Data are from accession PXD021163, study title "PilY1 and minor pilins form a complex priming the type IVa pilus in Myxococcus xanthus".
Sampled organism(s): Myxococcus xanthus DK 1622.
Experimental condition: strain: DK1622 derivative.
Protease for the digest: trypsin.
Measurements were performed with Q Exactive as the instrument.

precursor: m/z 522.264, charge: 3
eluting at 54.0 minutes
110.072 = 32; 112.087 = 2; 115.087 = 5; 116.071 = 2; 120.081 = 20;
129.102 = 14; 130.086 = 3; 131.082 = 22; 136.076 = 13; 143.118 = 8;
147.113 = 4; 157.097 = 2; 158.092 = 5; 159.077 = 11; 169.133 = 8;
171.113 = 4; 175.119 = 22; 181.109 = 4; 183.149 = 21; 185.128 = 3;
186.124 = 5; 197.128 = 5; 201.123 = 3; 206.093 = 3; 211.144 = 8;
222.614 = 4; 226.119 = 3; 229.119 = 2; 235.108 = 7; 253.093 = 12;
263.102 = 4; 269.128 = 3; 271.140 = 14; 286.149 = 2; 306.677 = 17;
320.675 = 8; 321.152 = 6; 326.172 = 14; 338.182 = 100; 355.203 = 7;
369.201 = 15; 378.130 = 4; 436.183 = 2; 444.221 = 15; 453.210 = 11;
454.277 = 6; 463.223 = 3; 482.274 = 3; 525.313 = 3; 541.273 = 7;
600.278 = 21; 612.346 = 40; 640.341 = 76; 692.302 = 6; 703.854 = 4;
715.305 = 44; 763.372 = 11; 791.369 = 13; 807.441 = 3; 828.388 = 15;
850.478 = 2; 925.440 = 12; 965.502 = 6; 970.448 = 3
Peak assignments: 112.09 (immonium R-NH3), 120.08 (immonium F), 131.08 (a_2), 136.08 (immonium Y), 158.09 (y_1-NH3), 159.08 (b_2), 169.13 (int. PV-CO), 175.12 (y_1), 183.15 (int. PL-CO), 197.13 (int. PV), 201.12 (int. LD-CO), 211.14 (int. PL), 222.61 (b_4++), 229.12 (int. LD), 235.11 (int. DF-CO), 263.10 (int. DF), 271.14 (b_5++), 286.15 (int. ER), 320.68 (b_6++), 326.17 (int. PLD), 338.18 (y_2), 369.20 (b_7++), 378.13 (int. DFD), 436.18 (y_3-NH3), 444.22 (b_4), 453.21 (y_3), 463.22 (y_7++), 482.27 (int. ERPV), 541.27 (b_5), 600.28 (y_4), 612.35 (a_6), 640.34 (b_6), 703.85 (y_11++), 715.31 (y_5), 828.39 (y_6), 850.48 (b_8), 925.44 (y_7), 965.50 (b_9)
Likeliest peptide: SAERPVPLDFDYR
ID confidence: confident
Modifications: none
Molecular formula: C70H105N19O22
Calculated mass: 1563.7682 Da
Share of listed intensity explained: 76%
Backbone bonds with an ion: 10 of 12
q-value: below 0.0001
From protein: DEAD/DEAH box helicase (MXAN_4573, Q1D3N2)
Residues: 210-222
Species: Myxococcus xanthus
Precursor neutral mass: 1563.770 Da
Order not fixed by the main ion series: S1-A2, E3-R4